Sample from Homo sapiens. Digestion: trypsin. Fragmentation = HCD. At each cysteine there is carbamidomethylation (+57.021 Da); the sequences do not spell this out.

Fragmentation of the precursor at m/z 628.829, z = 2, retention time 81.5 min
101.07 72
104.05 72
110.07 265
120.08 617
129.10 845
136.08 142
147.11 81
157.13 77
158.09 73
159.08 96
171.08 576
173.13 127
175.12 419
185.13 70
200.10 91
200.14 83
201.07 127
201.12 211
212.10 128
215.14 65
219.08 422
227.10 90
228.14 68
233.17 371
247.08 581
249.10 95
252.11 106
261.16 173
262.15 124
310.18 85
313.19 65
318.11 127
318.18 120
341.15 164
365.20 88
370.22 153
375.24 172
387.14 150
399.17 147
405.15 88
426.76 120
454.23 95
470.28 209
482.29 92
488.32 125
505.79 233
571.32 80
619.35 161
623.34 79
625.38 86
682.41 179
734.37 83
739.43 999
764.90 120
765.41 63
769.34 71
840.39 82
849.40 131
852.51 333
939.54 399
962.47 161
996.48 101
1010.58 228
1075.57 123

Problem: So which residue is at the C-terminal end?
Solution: Arginine, R.

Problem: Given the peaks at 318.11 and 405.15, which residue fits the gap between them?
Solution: The distance between the peaks is 87.04, which fits the residue mass of serine (S), 87.03.

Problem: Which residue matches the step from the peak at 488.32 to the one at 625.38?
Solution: They sit 137.06 apart, and that matches histidine (H) (residue mass 137.06).

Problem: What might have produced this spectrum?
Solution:
#1 N(deam)MASLGGHIISR - confident, 99%

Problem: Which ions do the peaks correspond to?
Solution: 104.05 = imm(M) | 110.07 = imm(H) | 158.09 = y1-NH3 | 159.08 = int AS | 173.13 = int SL-CO | 175.12 = y1 | 201.12 = int SL | 219.08 = a2 | 228.14 = int LGG | 247.08 = b2 | 252.11 = int GGH | 262.15 = y2 | 318.11 = b3 | 365.20 = int LGGH | 370.22 = y7(2+) | 375.24 = y3 | 387.14 = b4-H2O | 405.15 = b4 | 426.76 = y8(2+) | 470.28 = y9(2+) | 488.32 = y4 | 505.79 = y10(2+) | 571.32 = y11(2+) | 625.38 = y5 | 682.41 = y6 | 739.43 = y7 | 769.34 = b8 | 852.51 = y8 | 939.54 = y9 | 1010.58 = y10

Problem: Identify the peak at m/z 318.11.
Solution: The ion b3 accounts for m/z 318.11: the first 3 residues (NMA), charge 1+.